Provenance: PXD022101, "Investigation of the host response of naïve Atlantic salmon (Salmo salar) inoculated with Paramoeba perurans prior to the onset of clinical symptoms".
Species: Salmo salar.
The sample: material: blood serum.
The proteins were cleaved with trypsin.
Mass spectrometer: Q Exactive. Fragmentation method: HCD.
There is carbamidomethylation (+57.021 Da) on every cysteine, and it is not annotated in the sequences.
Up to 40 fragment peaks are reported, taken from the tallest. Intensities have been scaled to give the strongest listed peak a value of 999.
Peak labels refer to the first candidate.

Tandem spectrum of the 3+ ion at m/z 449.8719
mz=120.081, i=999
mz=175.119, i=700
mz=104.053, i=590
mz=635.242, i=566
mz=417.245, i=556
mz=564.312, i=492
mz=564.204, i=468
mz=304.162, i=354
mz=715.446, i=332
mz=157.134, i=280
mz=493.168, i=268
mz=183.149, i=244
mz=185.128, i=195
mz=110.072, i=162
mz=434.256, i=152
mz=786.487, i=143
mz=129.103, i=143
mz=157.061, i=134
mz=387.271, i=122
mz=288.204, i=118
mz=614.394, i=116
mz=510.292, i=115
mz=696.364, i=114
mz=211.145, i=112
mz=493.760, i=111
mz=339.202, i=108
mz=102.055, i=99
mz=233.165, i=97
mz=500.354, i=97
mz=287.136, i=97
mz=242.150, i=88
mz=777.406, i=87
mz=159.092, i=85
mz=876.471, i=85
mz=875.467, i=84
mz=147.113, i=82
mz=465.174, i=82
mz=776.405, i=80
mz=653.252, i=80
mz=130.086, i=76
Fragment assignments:
175.119 → y1
304.162 → y2
417.245 → y3
564.312 → y4
653.252 → b6
287.136 → y2-NH3
493.168 → b4-H2O
564.204 → b5-H2O
635.242 → b6-H2O
102.055 → a1
104.053 → Imm-M
110.072 → Imm-H
120.081 → Imm-F
First choice: EDEHAAMFLER, 0.99
Molecular formula: C57H86N16O20S; Theoretical neutral mass: 1346.5925 Da; Intensity explained: 61%; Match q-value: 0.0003; Source protein: ferroxidase (cp, A0A1S3KL83); Precursor neutral mass: 1346.594 Da; Stretches of unproven order: E1-A6
Likely also present: LATNLVIR [z=2] - b2 185.128, y2 288.204, y3 387.271, y4 500.354, y5 614.394, y6 715.446, y7 786.487